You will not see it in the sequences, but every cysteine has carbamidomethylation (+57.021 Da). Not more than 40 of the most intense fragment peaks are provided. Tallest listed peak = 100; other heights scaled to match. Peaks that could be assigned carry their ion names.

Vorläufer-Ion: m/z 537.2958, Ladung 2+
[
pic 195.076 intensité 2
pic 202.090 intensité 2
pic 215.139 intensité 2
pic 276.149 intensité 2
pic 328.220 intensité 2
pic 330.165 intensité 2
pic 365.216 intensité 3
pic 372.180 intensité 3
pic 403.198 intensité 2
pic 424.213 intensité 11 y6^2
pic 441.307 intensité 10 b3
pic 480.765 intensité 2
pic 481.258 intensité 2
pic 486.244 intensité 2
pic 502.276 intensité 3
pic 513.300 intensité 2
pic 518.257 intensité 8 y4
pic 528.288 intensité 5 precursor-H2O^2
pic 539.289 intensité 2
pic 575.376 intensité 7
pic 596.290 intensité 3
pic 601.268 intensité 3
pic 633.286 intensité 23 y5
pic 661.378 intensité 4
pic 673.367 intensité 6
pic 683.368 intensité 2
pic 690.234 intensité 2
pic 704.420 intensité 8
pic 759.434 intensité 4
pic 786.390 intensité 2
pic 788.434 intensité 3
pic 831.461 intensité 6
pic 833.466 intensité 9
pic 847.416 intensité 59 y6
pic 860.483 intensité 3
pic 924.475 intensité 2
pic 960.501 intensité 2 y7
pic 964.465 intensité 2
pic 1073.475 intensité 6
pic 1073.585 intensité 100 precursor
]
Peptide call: LIK(+86.04)DDVER - 0.90
Bonds covered: 4 of 7
Protein's organism: Mus musculus
Measured neutral mass: 1072.577 Da
Stretches of unproven order: D5-R8

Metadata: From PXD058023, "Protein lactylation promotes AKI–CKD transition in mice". The sample analysed here came from Mus musculus. Sample conditions: material: kidney. Digestion: trypsin. The instrument used was timsTOF Pro. Fragments with a clear isotope pattern were recalculated as singly charged ions.